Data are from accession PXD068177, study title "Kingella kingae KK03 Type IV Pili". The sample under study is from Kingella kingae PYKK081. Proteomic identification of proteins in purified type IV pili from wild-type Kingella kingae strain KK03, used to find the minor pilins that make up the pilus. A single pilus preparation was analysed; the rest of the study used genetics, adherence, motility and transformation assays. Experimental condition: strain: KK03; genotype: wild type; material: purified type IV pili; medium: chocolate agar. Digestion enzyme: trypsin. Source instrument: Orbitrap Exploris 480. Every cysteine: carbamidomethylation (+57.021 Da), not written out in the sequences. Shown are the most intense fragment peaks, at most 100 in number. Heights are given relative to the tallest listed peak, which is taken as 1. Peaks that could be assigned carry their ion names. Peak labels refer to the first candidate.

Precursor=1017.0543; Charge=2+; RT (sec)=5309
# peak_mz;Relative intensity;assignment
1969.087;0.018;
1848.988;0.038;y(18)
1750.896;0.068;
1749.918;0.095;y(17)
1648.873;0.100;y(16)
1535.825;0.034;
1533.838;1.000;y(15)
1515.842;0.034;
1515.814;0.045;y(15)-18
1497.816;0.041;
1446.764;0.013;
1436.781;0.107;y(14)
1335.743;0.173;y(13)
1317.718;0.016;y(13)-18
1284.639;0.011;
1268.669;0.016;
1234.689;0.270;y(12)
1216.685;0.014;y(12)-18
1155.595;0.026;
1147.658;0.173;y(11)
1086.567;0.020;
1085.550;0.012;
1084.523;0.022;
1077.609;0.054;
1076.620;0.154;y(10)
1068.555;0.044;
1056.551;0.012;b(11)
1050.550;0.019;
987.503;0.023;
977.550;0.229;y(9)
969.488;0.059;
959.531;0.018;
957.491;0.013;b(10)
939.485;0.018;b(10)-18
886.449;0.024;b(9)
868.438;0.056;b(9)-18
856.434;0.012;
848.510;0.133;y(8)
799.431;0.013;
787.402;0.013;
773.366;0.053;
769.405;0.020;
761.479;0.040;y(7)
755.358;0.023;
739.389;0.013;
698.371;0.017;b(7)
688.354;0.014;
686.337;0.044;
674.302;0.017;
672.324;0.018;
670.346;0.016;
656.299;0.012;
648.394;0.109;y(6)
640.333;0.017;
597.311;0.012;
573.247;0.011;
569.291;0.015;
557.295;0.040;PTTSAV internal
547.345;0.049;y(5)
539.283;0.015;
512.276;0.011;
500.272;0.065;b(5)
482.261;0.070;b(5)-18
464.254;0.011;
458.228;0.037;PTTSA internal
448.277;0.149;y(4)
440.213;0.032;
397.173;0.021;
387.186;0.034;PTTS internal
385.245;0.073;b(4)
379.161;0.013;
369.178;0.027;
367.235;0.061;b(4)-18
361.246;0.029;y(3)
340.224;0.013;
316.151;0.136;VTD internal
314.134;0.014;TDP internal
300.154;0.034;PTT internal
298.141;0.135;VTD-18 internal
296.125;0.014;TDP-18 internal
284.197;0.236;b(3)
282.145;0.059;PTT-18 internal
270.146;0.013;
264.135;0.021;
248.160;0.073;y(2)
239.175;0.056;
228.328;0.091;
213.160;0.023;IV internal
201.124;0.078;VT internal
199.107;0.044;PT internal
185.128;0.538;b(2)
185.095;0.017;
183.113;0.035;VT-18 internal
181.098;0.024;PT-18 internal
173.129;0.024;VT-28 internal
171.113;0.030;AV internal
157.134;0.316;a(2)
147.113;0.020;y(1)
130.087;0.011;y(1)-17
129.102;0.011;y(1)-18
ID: AIVTDPTTSAVESLTVSITK
Estimated probability: 99%
Mods: none; Calculated monoisotopic mass: 2032.0940 Da; Mass error: +0.0 ppm; Share of listed intensity explained: 82%; Species: Kingella kingae; Neutral mass: 2032.094 Da; Order not shown by the fragments: A1-I2